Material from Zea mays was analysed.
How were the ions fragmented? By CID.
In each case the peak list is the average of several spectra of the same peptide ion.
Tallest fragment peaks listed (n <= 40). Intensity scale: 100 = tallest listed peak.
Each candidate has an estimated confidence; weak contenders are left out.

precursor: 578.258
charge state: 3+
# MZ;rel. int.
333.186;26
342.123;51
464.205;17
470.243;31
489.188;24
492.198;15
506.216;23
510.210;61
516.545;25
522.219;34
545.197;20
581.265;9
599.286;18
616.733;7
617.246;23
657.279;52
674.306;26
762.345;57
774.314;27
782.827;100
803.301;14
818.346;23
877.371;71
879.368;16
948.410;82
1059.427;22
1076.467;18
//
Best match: PAPEDFQADYEHWK - 0.99
Molecular formula: C80H105N19O25
Calculated mass: 1731.7529 Da
Matched intensity: 85%
Cleavages seen: 10 of 13
Assigned peaks:
y12²⁺	782.827
y7	948.410
y6	877.371
b5	510.210
y5	762.345
b6	657.279
PED internal	342.123
y12³⁺	522.219
y3	470.243
y12-NH3²⁺	774.314
y2	333.186
PEDF internal	489.188
y13²⁺	818.346
PEDFQ internal	617.246
y8-NH3	1059.427
DYEH internal	545.197
y8	1076.467
y4	599.286
b5-H2O	492.198